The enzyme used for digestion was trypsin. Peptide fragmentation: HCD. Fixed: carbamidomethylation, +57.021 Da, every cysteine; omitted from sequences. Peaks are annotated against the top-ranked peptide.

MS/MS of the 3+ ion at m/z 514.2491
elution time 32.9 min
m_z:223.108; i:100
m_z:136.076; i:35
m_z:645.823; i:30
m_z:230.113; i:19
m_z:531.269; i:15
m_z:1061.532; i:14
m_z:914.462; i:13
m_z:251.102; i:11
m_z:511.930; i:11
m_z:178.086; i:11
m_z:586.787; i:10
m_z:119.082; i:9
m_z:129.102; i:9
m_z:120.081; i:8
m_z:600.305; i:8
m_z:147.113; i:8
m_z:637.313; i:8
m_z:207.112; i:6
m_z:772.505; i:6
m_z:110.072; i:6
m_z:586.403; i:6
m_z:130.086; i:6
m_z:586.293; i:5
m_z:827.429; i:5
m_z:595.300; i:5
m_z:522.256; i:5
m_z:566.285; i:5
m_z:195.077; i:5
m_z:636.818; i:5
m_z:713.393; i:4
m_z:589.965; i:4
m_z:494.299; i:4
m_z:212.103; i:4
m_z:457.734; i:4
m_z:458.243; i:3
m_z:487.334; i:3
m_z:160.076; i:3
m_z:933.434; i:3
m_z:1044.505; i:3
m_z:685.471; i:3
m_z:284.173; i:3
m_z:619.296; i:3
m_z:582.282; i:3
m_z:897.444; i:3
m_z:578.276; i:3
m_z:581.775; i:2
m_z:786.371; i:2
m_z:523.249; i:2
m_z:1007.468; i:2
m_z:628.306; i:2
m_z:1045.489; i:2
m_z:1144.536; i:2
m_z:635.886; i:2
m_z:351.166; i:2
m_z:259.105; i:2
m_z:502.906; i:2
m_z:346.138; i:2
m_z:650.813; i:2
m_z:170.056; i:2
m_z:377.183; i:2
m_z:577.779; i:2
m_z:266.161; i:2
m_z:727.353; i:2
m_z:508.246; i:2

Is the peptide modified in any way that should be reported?
None.

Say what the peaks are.
| m/z | ion |
|---|---|
| 110.07 | imm. H |
| 120.08 | imm. F |
| 129.10 | y1-H2O |
| 130.09 | y1-NH3 |
| 136.08 | imm. Y |
| 147.11 | y1 |
| 212.10 | internal-TQ-H2O |
| 223.11 | a2 |
| 230.11 | internal-TQ |
| 251.10 | b2 |
| 266.16 | y2-H2O |
| 284.17 | y2 |
| 377.18 | internal-TQF |
| 457.73 | y7++ |
| 508.25 | p-H2O+++ |
| 531.27 | y8++ |
| 586.29 | y9-H2O++ |
| 586.79 | y9-NH3++ |
| 595.30 | y9++ |
| 600.31 | y4 |
| 636.82 | y10-H2O++ |
| 637.31 | y10-NH3++ |
| 645.82 | y10++ |
| 713.39 | y5 |
| 727.35 | y11++ |
| 827.43 | y6 |
| 897.44 | y7-NH3 |
| 914.46 | y7 |
| 1044.51 | y8-NH3 |
| 1061.53 | y8 |

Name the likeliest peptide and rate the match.
  SYTQFSNLCRHK (99%)

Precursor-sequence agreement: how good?
Expected m/z 514.2490; deviation +0.1 ppm.